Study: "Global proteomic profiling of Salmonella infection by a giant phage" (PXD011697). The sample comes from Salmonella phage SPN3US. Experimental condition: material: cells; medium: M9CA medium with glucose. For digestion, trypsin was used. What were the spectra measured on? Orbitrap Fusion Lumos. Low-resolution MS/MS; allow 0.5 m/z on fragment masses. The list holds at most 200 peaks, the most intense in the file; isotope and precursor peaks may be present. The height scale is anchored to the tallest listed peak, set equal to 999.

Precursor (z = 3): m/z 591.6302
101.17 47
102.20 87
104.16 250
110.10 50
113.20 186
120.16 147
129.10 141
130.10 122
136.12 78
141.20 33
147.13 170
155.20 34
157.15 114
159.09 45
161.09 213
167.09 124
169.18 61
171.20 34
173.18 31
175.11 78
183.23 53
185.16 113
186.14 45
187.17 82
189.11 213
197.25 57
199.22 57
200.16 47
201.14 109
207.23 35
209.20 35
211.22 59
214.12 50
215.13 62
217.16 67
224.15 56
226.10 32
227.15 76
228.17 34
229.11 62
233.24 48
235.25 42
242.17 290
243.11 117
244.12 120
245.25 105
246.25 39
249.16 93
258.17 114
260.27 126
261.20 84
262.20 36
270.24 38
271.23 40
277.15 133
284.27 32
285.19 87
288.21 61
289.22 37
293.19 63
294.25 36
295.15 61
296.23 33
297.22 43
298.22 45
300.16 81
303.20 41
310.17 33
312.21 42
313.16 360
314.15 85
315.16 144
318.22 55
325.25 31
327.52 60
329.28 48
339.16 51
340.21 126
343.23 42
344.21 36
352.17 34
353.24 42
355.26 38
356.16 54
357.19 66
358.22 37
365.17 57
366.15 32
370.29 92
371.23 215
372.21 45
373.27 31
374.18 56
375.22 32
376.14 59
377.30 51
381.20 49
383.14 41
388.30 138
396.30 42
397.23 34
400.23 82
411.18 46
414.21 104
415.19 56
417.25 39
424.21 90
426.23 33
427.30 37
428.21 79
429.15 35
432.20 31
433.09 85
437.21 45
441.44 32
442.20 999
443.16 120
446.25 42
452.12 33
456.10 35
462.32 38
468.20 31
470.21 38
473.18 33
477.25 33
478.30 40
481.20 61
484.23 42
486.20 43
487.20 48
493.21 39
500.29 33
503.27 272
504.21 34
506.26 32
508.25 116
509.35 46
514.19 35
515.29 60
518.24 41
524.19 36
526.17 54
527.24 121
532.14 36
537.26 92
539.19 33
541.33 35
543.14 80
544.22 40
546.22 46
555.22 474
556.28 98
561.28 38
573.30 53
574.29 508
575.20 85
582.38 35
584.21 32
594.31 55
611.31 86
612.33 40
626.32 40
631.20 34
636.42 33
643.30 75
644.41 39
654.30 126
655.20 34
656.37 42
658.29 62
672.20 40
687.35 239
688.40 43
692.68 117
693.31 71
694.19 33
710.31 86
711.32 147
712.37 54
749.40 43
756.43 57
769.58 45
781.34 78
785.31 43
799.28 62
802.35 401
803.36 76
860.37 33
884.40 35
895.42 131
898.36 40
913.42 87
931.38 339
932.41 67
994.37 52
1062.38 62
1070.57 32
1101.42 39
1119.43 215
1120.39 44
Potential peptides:
#1 [+42.0106]-AAGAELVGMEDLADQIK, probability 0.85
Modified residues: acetylation on the N-terminus
Calculated mass: 1771.8662 Da
Share of listed intensity explained: 41%
Bond coverage: 14 of 16
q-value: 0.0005
Observed mass: 1771.869 Da
Order not fixed by the main ion series: A1-A2, G3-A4
Peak assignments:
- 147.13: y1 +K
- 260.27: y2 +I
- 388.30: y3 +Q
- 503.27: y4 +D
- 574.29: y5 +A
- 687.35: y6 +L
- 802.35: y7 +D
- 931.38: y8 +E
- 1119.43: y10 +GM
- 185.16: b2 +[+42.0106]-AA
- 313.16: b4 +GA
- 442.20: b5 +E
- 555.22: b6 +L
- 654.30: b7 +V
- 711.32: b8 +G
- 129.10: y1-H2O
- 371.23: y3-NH3
- 913.42: y8-H2O
- 167.09: b2-H2O
- 537.26: b6-H2O
- 214.12: a3
- 527.24: a6
- 157.15: a2 or b4^2+
- 242.17: b3 or y2-H2O
- 104.16: immonium M
- 372.21: y3-NH3 iso1
- 443.16: b5 iso1
- 504.21: y4 iso1
- 575.20: y5 iso1
- 655.20: b7 iso1
- 688.40: y6 iso1
- 712.37: b8 iso1
- 803.36: y7 iso1
- 932.41: y8 iso1
- 1120.39: y10 iso1